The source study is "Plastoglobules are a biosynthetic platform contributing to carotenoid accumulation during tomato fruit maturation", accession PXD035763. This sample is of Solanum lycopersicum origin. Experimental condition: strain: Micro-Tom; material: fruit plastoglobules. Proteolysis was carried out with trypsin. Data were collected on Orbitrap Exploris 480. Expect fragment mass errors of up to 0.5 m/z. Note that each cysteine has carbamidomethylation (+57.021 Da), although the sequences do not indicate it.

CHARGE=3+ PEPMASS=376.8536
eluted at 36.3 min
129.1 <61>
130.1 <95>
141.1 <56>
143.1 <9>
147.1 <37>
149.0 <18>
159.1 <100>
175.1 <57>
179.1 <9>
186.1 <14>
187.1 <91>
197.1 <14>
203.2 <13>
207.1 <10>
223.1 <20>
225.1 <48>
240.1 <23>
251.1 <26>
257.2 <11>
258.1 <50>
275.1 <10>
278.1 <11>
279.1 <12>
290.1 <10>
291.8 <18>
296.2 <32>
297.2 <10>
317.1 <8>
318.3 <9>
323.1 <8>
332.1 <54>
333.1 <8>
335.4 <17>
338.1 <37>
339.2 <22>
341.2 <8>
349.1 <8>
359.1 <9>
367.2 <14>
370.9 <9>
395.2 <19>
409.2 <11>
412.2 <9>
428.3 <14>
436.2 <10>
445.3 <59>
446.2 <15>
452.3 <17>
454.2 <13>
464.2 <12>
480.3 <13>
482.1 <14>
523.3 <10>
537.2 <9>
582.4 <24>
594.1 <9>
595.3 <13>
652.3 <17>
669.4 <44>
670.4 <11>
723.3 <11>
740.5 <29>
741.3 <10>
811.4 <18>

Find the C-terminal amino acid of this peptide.
Lysine, K.

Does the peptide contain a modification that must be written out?
No.

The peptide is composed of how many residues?
11 amino acid residues.

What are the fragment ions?
y1 +K = 147.1, y2 +Q = 275.1, y3 +G = 332.1, y4 +L = 445.3, y5 +H = 582.4, y5++ = 291.8, y6 +S = 669.4, y6++ = 335.4, y7 +A = 740.5, y8 +A = 811.4, b2 +MA = 203.2, y1-H2O = 129.1, y1-NH3 = 130.1, y2-H2O = 257.2, y2-NH3 = 258.1, a2 = 175.1, a3 = 290.1, y4 M+1 = 446.2, y6 M+1 = 670.4, y7 M+1 = 741.3

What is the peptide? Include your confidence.
MADAASHLGQK
Probability correct: 99%
Alternatives: none close

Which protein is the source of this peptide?
Oleosin (LOC101258512, A0A3Q7F876), residues 118 to 128.

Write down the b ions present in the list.
b2.